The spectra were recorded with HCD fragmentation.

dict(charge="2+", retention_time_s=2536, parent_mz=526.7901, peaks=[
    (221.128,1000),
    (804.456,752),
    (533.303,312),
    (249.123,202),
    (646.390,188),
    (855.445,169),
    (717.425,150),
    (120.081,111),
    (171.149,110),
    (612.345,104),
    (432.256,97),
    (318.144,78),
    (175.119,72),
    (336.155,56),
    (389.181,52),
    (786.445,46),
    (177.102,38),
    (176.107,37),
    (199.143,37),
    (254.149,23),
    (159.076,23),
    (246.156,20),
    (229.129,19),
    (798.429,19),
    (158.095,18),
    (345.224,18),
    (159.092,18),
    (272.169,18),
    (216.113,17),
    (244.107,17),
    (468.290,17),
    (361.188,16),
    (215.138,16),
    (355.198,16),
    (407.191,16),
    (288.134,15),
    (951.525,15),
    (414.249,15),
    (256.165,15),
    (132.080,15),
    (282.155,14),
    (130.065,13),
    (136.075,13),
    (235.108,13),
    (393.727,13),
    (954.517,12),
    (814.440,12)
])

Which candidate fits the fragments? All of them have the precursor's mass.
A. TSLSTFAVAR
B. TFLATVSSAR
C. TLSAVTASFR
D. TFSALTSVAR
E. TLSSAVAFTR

Chosen: D (TFSALTSVAR). Number of matched b and y ions: 4 for A, 5 for B, 3 for C, 12 for D and 3 for E.

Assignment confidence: 99%
Assignments:
| m/z | ion |
|---|---|
| 120.08 | imm(F) |
| 159.08 | int. SA |
| 175.12 | y1+ |
| 215.14 | int. LT |
| 221.13 | a2+ |
| 229.13 | y2-NH3+ |
| 235.11 | int. FS |
| 246.16 | y2+ |
| 249.12 | b2+ |
| 318.14 | b3-H2O+ |
| 336.16 | b3+ |
| 345.22 | y3+ |
| 389.18 | b4-H2O+ |
| 393.73 | y8-H2O++ |
| 407.19 | b4+ |
| 414.25 | y4-H2O+ |
| 432.26 | y4+ |
| 533.30 | y5+ |
| 646.39 | y6+ |
| 717.43 | y7+ |
| 786.45 | y8-H2O+ |
| 804.46 | y8+ |
| 951.53 | y9+ |